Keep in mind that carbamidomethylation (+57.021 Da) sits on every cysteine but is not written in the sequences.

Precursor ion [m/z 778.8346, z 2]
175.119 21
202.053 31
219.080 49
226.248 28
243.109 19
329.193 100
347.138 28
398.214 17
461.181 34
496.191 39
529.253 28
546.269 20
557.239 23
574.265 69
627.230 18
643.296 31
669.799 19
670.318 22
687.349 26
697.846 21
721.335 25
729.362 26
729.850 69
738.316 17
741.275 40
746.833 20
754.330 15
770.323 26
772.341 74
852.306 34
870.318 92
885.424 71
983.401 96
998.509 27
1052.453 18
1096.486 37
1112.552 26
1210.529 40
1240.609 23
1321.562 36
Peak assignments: 329.193 [y3]; 983.401 [y8]; 870.318 [y7]; 772.341 [y7-H3PO4]; 885.424 [y8-H3PO4]; 729.850 [p-H3PO4++]; 574.265 [b5]; 219.080 [b2]; 1210.529 [y10]; 741.275 [y6]; 496.191 [y4]; 1096.486 [y9]; 1321.562 [y11-NH3]; 461.181 [b4]; 852.306 [y7-H2O]; 643.296 [y6-H3PO4]; 529.253 [y5-H3PO4]; 347.138 [b3]; 998.509 [y9-H3PO4]; 1112.552 [y10-H3PO4]; 687.349 [b6]; 770.323 [p-NH3++]; 557.239 [b5-NH3]; 1240.609 [y11-H3PO4]; 670.318 [b6-NH3]; 175.119 [y1]; 546.269 [a5]; 746.833 [p-CH4SO++]; 669.799 [y11++]; 243.109 [QN internal]; 627.230 [y5]; 398.214 [y4-H3PO4]
Ranking:
* AM[Oxidation]QNLIENMS[Phospho]PGR [very strong, 99%]
Mods: oxidation on M2 and phosphorylation on S10; Elemental formula: C59H102N19O24PS2; Theoretical neutral mass: 1555.6524 Da; Error: +1.4 ppm; Matched intensity: 88%; Bond coverage: 10 of 12; Measured neutral mass: 1555.655 Da; Residues the ladder does not order: A1-M2, P11-G12

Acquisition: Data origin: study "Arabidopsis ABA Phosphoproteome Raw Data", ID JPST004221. Sample organism: Arabidopsis thaliana. Conditions of this sample: strain: Col-0; genotype: wild type; material: root; treatment: abscisic acid (ABA); dose: 50 µM; time: 0 min; extract: phosphopeptide enrichment (HAMMOC). Enzyme: trypsin. Instrument used: Q Exactive. Fragmentation used: HCD.